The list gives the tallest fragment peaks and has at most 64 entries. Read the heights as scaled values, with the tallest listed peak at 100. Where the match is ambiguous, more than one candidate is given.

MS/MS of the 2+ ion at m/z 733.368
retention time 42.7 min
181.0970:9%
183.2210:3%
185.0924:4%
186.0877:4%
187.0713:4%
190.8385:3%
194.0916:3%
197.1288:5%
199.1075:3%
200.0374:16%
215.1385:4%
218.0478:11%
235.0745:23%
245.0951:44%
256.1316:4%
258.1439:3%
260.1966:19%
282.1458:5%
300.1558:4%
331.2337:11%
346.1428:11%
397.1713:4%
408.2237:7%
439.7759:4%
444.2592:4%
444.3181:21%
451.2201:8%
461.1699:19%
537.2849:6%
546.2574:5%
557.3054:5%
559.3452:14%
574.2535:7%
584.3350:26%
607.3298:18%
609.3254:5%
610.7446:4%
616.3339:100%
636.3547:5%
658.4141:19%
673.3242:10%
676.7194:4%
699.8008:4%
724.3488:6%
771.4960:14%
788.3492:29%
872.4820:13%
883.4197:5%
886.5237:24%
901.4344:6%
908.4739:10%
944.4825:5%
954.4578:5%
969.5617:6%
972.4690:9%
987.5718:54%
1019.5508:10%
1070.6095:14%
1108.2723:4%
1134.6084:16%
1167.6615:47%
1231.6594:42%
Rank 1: SM[+15.9949]PM[+15.9949]TDIVDLALK (99%)
Monoisotopic mass: 1464.7204 Da
Share of listed intensity explained: 70%
Bonds covered: 10 of 12
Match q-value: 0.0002
Species: Chlorobaculum tepidum
Stretches of unproven order: S1-M2, L12-K13
Fragment annotation:
181.0970:9% (?)
183.2210:3% (?)
185.0924:4% (?)
186.0877:4% (?)
187.0713:4% (?)
190.8385:3% (?)
194.0916:3% (?)
197.1288:5% (?)
199.1075:3% (?)
200.0374:16% (?)
215.1385:4% (?)
218.0478:11% (?)
235.0745:23% (b2)
245.0951:44% (internal-M[+15.9949]P)
256.1316:4% (?)
258.1439:3% (?)
260.1966:19% (y2)
282.1458:5% (?)
300.1558:4% (internal-DLA)
331.2337:11% (y3)
346.1428:11% (internal-PM[+15.9949]T)
397.1713:4% (?)
408.2237:7% (?)
439.7759:4% (?)
444.2592:4% (?)
444.3181:21% (y4)
451.2201:8% (?)
461.1699:19% (internal-PM[+15.9949]TD)
537.2849:6% (?)
546.2574:5% (?)
557.3054:5% (?)
559.3452:14% (y5)
574.2535:7% (internal-PM[+15.9949]TDI)
584.3350:26% (y11-CH4SO²⁺)
607.3298:18% (y11-H2O²⁺)
609.3254:5% (?)
610.7446:4% (?)
616.3339:100% (y11²⁺)
636.3547:5% (?)
658.4141:19% (y6)
673.3242:10% (internal-PM[+15.9949]TDIV)
676.7194:4% (?)
699.8008:4% (?)
724.3488:6% (?)
771.4960:14% (y7)
788.3492:29% (?)
872.4820:13% (?)
883.4197:5% (?)
886.5237:24% (y8)
901.4344:6% (?)
908.4739:10% (?)
944.4825:5% (?)
954.4578:5% (?)
969.5617:6% (y9-H2O)
972.4690:9% (?)
987.5718:54% (y9)
1019.5508:10% (?)
1070.6095:14% (y10-CH4SO)
1108.2723:4% (?)
1134.6084:16% (y10)
1167.6615:47% (y11-CH4SO)
1231.6594:42% (y11)

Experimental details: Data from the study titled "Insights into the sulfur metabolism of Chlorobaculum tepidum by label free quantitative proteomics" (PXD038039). The analysed material came from Chlorobaculum tepidum TLS. Recorded for this sample: material: extracellular sulfur globules; time: 20 hours post incubation. The protease here was trypsin. Fragment ions were generated by HCD.